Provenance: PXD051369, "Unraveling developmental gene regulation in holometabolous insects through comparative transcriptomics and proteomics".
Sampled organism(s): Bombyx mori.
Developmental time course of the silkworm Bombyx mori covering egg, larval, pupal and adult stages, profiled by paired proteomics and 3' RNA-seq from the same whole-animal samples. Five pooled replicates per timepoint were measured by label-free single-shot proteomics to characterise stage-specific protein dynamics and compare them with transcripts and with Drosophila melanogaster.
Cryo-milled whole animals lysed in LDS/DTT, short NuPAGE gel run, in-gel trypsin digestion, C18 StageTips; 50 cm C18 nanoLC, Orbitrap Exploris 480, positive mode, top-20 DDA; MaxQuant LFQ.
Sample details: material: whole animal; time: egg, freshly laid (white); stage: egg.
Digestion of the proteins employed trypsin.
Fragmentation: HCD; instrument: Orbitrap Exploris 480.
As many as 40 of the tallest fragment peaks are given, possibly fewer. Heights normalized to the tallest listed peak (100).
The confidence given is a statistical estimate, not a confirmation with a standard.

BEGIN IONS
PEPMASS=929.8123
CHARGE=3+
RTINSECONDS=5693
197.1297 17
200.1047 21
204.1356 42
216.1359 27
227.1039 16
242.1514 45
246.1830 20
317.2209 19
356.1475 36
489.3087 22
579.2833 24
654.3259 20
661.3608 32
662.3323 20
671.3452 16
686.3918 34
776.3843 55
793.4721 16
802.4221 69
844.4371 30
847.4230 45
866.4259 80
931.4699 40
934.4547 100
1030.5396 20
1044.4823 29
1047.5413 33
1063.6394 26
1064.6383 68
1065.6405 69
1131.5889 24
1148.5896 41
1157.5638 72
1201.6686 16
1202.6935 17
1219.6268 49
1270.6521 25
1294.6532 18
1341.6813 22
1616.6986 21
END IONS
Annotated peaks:
204.14,y2 +GK
317.22,y3 +I
489.31,y5 +TA
661.36,y7 +GD
776.38,y8 +N[Deamidated]
847.42,y9 +A
934.45,y10 +S
1047.54,y11 +I
1148.59,y12 +T
1219.63,y13 +A
802.42,b8
1157.56,b11 +PEE
579.28,b11^2
1270.65,b12 +I
1341.68,b13 +A
671.35,b13^2
197.13,internal PV
200.10,internal AQ
216.14,internal SK
227.10,internal PE
242.15,internal AIG
356.15,internal PEE
ID: GMSKPVTTPEEIAQVATISAN[Deamidated]GDTAIGK (prob. 95%)
Mods: deamidation on N21 | Chemical formula: C118H199N31O44S | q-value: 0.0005 | Protein: Heat shock protein 60 (101741707, A0A8R2AFV9) | Residues: 155-182 | Taxon: Bombyx mori | Order not shown by the fragments: G1-T8, P9-E11, Q14-V15, G22-D23, T24-A25, G27-K28